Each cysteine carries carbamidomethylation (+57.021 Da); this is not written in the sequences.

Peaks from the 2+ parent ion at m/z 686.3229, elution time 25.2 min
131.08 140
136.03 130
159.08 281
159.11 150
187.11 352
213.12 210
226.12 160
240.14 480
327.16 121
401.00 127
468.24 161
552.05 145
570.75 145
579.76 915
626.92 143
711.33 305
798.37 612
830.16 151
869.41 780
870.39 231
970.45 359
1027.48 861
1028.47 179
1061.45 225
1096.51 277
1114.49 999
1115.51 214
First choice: GTVSGTASGADSSFK (prob. 0.99)
Modified residues: none | Molecular formula: C56H90N16O24 | Backbone bonds with an ion: 8 of 14 | Protein match: Probable rhamnogalacturonate lyase A (rglA, Q2U0Q1) | Species: Aspergillus oryzae | Neutral mass: 1370.631 Da | Stretches of unproven order: G1-T2, G9-D11, S12-K15
Interpreted peaks:
468.24,y4
711.33,y7
798.37,y8
869.41,y9
970.45,y10
1027.48,y11
1114.49,y12
159.08,b2
1096.51,y12-H2O
240.14,b3-H2O
327.16,b4-H2O
131.08,a2
159.11,internal VS-CO
187.11,internal VS

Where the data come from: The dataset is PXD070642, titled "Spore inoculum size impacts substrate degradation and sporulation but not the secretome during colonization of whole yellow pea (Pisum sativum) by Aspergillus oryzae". Species in the dataset: Lathyrus oleraceus and Aspergillus oryzae RIB40. The study asks how spore inoculum size affects solid-state fermentation of whole yellow pea by Aspergillus oryzae, grown for 7 days. Aqueous extracts of colonized peas from different inoculum sizes were compared by secretome proteomics, alongside enzyme assays, colonization, biomass loss and sporulation. Recorded for this sample: material: aqueous extract of colonized pea; time: 7 days; medium: whole yellow pea (solid-state fermentation). Proteins were digested with trypsin. Mass spectrometer: Orbitrap Exploris 480.